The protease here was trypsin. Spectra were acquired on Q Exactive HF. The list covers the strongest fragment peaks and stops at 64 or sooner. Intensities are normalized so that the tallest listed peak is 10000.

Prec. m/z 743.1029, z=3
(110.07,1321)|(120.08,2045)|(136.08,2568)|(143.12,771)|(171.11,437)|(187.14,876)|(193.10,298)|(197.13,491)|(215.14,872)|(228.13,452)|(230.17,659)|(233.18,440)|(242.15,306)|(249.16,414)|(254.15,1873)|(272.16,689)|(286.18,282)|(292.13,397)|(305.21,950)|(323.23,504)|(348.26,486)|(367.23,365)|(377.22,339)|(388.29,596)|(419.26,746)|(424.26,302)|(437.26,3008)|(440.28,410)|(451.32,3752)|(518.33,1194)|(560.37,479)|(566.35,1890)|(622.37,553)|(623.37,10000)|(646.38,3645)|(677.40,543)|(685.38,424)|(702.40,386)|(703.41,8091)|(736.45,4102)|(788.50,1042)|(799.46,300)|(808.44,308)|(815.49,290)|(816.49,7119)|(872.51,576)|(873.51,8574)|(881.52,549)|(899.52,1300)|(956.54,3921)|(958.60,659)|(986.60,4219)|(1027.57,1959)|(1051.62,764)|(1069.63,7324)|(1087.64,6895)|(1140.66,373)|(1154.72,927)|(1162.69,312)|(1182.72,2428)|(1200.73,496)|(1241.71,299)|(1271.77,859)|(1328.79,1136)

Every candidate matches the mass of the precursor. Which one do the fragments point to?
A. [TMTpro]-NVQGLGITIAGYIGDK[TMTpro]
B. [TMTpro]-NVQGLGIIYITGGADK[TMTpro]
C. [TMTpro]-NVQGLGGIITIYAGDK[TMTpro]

Answer: A

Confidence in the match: high
Peaks accounted for:
m/z 136.08: Imm-Y
m/z 143.12: internal-GL-CO
m/z 171.11: internal-GL
m/z 187.14: internal-IT-CO
m/z 197.13: internal-IT-H2O
m/z 215.14: internal-IT
m/z 228.13: internal-VQ
m/z 242.15: internal-IAG
m/z 254.15: internal-GIT-H2O
m/z 272.16: internal-GIT
m/z 286.18: internal-TIA
m/z 292.13: internal-AGY
m/z 305.21: whole tag
m/z 419.26: b1
m/z 451.32: y1
m/z 518.33: b2
m/z 566.35: y2
m/z 623.37: y3
m/z 646.38: b3
m/z 703.41: b4
m/z 736.45: y4
m/z 788.50: a5
m/z 799.46: b5-NH3
m/z 816.49: b5
m/z 873.51: b6
m/z 899.52: y5
m/z 956.54: y6
m/z 958.60: a7
m/z 986.60: b7
m/z 1027.57: y7
m/z 1069.63: b8-H2O
m/z 1087.64: b8
m/z 1140.66: y8
m/z 1182.72: b9-H2O
m/z 1200.73: b9
m/z 1241.71: y9
m/z 1271.77: b10
m/z 1328.79: b11